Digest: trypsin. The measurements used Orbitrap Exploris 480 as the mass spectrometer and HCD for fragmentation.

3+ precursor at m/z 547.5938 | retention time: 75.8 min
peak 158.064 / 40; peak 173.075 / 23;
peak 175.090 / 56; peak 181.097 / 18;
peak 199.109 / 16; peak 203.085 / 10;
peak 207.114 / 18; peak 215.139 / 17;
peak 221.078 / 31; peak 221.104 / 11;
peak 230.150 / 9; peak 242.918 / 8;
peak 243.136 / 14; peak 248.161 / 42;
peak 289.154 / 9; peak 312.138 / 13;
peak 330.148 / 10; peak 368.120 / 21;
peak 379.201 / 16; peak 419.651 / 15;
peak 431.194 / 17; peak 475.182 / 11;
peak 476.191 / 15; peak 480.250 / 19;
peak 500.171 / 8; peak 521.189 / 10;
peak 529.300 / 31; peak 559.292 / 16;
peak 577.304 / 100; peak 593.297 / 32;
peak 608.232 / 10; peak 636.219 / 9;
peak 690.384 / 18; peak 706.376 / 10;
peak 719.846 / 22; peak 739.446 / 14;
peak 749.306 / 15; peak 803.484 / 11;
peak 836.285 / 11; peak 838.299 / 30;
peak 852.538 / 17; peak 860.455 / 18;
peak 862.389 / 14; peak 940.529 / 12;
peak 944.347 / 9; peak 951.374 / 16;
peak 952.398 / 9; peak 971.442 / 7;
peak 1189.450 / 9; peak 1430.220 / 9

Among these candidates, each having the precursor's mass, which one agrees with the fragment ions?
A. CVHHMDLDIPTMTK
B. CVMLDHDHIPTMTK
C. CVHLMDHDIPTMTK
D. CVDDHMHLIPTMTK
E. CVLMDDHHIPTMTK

CVDDHMHLIPTMTK, option D.

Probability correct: 99%
Assignments: 175.090 a2, 181.097 y3-H2O++, 199.109 internal-PT, 203.085 b2, 230.150 y2-H2O, 248.161 y2, 289.154 y5++, 312.138 internal-PTM-H2O, 330.148 internal-PTM, 368.120 internal-DDH, 379.201 y3, 419.651 b7++, 431.194 internal-PTMT, 476.191 b8++, 480.250 y4, 559.292 y5-H2O, 577.304 y5, 690.384 y6, 719.846 y12++, 838.299 b7, 940.529 y8, 951.374 b8